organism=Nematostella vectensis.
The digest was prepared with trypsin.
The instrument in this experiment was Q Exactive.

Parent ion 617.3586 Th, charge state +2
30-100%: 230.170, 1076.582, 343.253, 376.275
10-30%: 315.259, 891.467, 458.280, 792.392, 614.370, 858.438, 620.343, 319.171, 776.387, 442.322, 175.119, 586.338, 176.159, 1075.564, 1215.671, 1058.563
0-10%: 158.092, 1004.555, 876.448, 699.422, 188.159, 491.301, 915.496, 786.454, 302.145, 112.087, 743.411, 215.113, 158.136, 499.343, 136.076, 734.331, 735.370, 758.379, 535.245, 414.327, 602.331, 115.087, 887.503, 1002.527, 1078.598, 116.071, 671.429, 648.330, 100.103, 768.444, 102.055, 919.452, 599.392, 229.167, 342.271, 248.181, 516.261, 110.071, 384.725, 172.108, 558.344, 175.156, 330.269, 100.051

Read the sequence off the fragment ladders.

Neutral precursor mass: 1232.703 Da, from m/z 617.3586 at charge 2+.

y ladder (C-terminus first), start = water + proton (19.018):
y1 376.275: +357.257 = K(+229.16)
y2 491.301: +115.026 = D
y3 620.343: +129.042 = E
y4 735.370: +115.027 = D
y5 792.392: +57.022 = G
y6 891.467: +99.075 = V
Subtract the last y ion from the whole peptide (MH+): 342.24 = L/I with the terminal +229.16

b series, reading in from the N-terminus, initial value a proton (1.007):
b1 343.253: +342.246 = L/I with the terminal +229.16
b2 442.322: +99.069 = V
b3 499.343: +57.021 = G
b4 614.370: +115.027 = D
b5 743.411: +129.041 = E
b6 858.438: +115.027 = D
Interval from the last b ion to the full peptide (MH+ less H2O): 357.26 = K(+229.16)

Matched peptide: [+229.1629]-IVGDEDK[+229.1629]. Calculated mass: 1232.702 Da. These steps cannot tell L from I.

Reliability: 0.99
Peak assignments: 102.055 -> immonium E, 230.170 -> cleaved tag, 315.259 -> a1, 343.253 -> b1, 376.275 -> y1, 414.327 -> a2, 442.322 -> b2, 491.301 -> y2, 499.343 -> b3, 602.331 -> y3-H2O, 614.370 -> b4, 620.343 -> y3, 735.370 -> y4, 743.411 -> b5, 792.392 -> y5, 858.438 -> b6, 891.467 -> y6